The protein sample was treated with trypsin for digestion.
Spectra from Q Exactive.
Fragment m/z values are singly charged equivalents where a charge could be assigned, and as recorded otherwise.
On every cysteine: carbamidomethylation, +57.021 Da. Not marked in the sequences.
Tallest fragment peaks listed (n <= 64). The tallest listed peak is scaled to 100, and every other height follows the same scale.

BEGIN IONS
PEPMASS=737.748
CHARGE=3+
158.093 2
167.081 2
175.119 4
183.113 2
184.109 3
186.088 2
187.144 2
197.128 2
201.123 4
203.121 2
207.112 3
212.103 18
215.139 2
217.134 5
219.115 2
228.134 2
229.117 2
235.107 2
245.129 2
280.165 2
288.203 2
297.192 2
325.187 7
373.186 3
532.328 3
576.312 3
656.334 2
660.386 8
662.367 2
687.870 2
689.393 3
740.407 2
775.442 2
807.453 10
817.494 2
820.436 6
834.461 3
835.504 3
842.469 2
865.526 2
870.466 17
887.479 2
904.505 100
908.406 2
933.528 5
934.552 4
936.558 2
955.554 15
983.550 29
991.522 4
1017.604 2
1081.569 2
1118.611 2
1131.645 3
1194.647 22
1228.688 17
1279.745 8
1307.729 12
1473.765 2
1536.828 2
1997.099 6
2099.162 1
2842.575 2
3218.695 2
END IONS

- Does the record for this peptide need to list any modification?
  Negative.

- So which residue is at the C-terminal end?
  R, that is, arginine.

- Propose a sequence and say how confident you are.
  LTELREQIPNIPFQMLLR
Assignment confidence: secure

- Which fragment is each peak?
  904.505 -> y7, 983.550 -> b8, 1194.647 -> b10, 212.103 -> int PN, 1228.688 -> y10, 870.466 -> b7, 955.554 -> a8, 1307.729 -> b11, 807.453 -> y6, 660.386 -> y5, 325.187 -> int IPN, 1997.099 -> y16, 217.134 -> int PF-CO, 175.119 -> y1, 532.328 -> y4, 373.186 -> int PFQ, 184.109 -> int PN-CO, 215.139 -> b2, 245.129 -> int PF, 187.144 -> a2, 887.479 -> y7-NH3, 842.469 -> a7, 197.128 -> b2-H2O, 228.134 -> int NI, 288.203 -> y2, 158.093 -> y1-NH3

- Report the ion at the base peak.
  The annotation at m/z 904.505 is y7, which stands for the last 7 residues (PFQMLLR), charge 1+.

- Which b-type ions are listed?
  b2, b7, b8, b10 and b11.

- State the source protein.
  Pyruvate carboxylase (NEMVEDRAFT_v1g178585, A7RIZ1), residues 645 to 662.

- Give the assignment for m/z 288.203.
  m/z 288.203 is due to y2, that is, the last 2 residues (LR), charge 1+.